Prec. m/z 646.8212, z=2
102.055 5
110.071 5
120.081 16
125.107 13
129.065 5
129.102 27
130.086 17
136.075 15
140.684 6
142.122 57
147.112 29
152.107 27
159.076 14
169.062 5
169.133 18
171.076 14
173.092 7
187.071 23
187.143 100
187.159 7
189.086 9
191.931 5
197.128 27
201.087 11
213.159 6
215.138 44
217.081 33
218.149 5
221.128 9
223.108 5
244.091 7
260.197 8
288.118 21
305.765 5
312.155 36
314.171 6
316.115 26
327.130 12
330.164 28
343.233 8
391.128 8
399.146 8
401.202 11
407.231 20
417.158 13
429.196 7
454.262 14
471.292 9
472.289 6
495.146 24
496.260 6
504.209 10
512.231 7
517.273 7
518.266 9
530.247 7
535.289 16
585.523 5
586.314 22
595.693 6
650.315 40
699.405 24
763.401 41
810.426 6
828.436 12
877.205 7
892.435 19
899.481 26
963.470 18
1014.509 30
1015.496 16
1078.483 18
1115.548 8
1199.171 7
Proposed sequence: unidentified

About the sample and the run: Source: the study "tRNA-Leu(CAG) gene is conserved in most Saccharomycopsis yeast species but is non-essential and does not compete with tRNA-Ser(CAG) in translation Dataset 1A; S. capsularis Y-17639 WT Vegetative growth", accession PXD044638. The specimen is from Saccharomycopsis capsularis. Sample conditions: strain: NRRL Y-17639; genotype: wild type; material: cells; medium: YPD agar; time: vegetative growth, 3 days. Digest: trypsin. The spectra come from Q Exactive, and fragmentation was by HCD.